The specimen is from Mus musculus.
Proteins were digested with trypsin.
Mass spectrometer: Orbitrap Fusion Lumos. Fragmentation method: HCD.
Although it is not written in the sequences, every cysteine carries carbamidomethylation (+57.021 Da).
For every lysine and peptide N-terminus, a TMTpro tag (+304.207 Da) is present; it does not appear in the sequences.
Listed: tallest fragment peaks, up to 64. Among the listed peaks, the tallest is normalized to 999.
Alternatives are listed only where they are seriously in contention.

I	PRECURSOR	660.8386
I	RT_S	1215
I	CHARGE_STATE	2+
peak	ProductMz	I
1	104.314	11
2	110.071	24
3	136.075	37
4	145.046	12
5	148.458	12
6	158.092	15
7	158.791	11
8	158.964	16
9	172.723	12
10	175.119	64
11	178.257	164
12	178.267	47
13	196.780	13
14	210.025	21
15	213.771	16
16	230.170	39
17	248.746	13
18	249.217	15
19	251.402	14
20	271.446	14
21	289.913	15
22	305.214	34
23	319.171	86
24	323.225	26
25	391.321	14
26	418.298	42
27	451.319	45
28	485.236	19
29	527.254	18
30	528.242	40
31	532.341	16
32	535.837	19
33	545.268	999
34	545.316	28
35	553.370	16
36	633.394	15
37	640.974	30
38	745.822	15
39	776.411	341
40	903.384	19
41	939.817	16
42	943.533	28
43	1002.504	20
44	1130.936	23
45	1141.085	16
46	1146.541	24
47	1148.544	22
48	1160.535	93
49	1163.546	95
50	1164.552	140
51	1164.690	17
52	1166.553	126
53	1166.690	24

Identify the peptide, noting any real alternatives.
LNEDPEGSR
Confidence: 99%

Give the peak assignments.
y1 175.119; y3 319.171; y5 545.268; y8 903.384; b1 418.298; b2 532.341; b4 776.411; b6 1002.504; y1-17 158.092; y5-18 527.254; y5-17 528.242; a3 633.394; cleaved tag 305.214

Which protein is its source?
ADP-ribose glycohydrolase OARD1 (Oard1, Q8R5F3), residues 5 to 13.

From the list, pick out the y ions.
y1, y3, y5 and y8.

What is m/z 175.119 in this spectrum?
m/z 175.119 is due to y1, that is, the last residue (R), charge 1+.